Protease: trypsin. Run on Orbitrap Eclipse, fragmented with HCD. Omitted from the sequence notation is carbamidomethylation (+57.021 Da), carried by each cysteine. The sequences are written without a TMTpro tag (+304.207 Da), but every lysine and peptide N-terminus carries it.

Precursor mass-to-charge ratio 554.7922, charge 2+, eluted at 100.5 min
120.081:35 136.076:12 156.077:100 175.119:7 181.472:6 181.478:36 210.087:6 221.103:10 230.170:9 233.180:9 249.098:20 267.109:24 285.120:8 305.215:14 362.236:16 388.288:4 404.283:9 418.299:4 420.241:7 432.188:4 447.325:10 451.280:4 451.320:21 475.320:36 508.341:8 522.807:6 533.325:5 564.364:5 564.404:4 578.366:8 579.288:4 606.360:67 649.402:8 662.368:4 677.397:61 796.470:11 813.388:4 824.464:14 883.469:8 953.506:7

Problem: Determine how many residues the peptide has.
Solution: 7 residues long.

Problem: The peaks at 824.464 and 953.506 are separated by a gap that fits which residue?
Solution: The spacing comes out at 129.042. That corresponds to glutamate (E), residue mass 129.043.

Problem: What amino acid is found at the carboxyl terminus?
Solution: Histidine, i.e. H.

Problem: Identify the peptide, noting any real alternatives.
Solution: GLMAFEH [99%]

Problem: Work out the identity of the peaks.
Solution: 156.077 [y(1) +H] | 285.120 [y(2) +E] | 432.188 [y(3) +F] | 362.236 [b(1) +G] | 475.320 [b(2) +L] | 606.360 [b(3) +M] | 677.397 [b(4) +A] | 824.464 [b(5) +F] | 953.506 [b(6) +E] | 267.109 [y(2)-H2O] | 447.325 [a(2)] | 578.366 [a(3)] | 649.402 [a(4)] | 796.470 [a(5)] | 120.081 [immonium F] | 305.215 [intact tag]

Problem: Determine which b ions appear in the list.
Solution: b1, b2, b3, b4, b5 and b6.

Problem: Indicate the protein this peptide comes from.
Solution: Neutral alpha-glucosidase AB (Ganab, Q8BHN3, Mus musculus), residues 174 to 180.

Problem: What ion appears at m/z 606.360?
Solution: The signal at m/z 606.360 is annotated b(3): the first 3 residues (GLM), charge 1+.

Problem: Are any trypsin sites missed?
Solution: Missed sites: 0.